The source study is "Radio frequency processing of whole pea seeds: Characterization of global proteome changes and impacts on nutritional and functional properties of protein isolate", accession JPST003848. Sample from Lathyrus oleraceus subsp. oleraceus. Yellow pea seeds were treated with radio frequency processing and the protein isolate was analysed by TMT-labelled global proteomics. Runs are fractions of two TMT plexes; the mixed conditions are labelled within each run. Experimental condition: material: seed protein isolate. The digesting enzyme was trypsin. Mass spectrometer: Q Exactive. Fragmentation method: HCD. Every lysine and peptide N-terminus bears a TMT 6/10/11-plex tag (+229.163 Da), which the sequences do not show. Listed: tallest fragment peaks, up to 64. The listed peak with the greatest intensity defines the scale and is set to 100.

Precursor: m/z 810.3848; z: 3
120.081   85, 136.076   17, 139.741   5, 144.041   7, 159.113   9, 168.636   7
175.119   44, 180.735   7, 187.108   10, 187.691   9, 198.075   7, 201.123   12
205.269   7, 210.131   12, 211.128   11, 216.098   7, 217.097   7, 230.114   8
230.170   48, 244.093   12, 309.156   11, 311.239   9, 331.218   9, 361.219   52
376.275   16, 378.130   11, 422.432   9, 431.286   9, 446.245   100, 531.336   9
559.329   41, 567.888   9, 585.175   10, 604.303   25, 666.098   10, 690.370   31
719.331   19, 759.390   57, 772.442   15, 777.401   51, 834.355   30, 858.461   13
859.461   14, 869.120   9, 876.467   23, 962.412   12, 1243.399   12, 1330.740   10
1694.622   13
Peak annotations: 175.119 y1 +R | 361.219 y3 +SV | 604.303 y5 +QD | 719.331 y6 +D | 834.355 y7 +D | 962.412 y8 +Q | 331.218 b1 +T | 446.245 b2 +D | 559.329 b3 +I | 690.370 b4 +M | 777.401 b5 +S | 876.467 b6 +V | 230.114 y4-NH3++ | 759.390 b5-H2O | 858.461 b6-H2O | 531.336 a3 | 159.113 SV-CO internal | 187.108 SV internal | 216.098 QD-CO internal | 244.093 QD internal | 378.130 FDD internal | 120.081 imm(F) | 230.170 intact tag
First choice: TDIMSVFDDLTQDDQDSVR, confident, 99%
Calculated mass: 2428.1267 Da
Precursor mass error: +2.4 ppm
Explained intensity: 73%
From protein: Phosphatase PP2A regulatory subunit A/Splicing factor 3B subunit 1-like HEAT repeat domain-containing protein (KIW84_011014, A0A9D5BC29)
Location: 201-219
Precursor neutral mass: 2428.133 Da
Order not fixed by the main ion series: F7-T11, Q15-D16, S17-V18